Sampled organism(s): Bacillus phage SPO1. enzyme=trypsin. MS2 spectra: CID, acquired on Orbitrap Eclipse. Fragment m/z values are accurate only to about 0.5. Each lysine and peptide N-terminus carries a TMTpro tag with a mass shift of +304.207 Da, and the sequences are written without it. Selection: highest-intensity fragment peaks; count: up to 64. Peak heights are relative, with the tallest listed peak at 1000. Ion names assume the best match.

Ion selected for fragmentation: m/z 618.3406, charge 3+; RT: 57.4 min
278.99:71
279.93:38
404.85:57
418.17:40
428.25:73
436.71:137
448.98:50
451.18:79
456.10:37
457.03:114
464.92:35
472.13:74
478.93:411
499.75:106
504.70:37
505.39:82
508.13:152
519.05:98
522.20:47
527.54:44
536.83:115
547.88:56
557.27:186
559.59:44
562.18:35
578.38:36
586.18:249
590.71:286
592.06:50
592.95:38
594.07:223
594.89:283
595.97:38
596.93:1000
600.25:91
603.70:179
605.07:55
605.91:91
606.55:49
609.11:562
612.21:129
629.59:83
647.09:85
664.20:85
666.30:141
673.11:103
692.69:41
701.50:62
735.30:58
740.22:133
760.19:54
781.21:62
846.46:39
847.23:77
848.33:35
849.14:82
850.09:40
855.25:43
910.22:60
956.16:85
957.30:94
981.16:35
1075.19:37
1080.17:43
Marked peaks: 451.18: y_1+, 508.13: y_2+, 666.30: y_4+, 781.21: y_5+, 910.22: y_6+, 559.59: y_8++, 609.11: y_9++, 735.30: b_4+, 436.71: b_5++, 472.13: b_6++, 536.83: b_7++, 594.07: b_8++, 629.59: b_9++, 673.11: b_10++, 600.25: y_9-H2O++, 664.20: b_10-H2O++, 612.21: precursor-H2O+++
ID: M[+15.9949]IAVHAEDASGK
ID confidence: 99%
Also possible: n/a
Chemical formula: C67[13C]14H135N17[15N]4O25S
Calculated monoisotopic mass: 1852.0010 Da
Bonds covered: 9 of 11
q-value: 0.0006
Observed mass: 1852.000 Da
Order taken from the database: M1-A3